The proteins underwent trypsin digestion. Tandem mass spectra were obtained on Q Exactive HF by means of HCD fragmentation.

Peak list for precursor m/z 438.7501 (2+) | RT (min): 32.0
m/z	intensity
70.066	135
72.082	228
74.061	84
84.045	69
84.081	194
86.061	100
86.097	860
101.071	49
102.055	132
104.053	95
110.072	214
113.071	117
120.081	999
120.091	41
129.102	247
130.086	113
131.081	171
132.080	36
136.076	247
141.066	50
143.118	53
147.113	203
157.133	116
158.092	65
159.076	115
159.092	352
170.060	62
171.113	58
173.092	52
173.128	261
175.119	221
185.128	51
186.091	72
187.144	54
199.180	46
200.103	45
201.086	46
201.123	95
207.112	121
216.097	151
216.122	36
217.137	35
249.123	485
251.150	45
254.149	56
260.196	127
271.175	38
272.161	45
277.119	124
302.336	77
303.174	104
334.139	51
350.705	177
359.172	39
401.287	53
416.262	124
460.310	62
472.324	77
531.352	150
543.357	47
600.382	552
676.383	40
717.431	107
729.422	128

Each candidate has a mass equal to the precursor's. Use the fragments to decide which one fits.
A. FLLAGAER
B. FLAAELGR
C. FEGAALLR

Answer: C (FEGAALLR).

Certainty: secure
Fragment ions:
84.045,immonium E-H2O
86.097,immonium L/I
102.055,immonium E
120.081,immonium F
157.133,int. AL-CO
158.092,y1-NH3
175.119,y1
185.128,int. AL
200.103,int. GAA
249.123,a2
271.175,y2-NH3
277.119,b2
334.139,b3
401.287,y3
472.324,y4
543.357,y5
600.382,y6
729.422,y7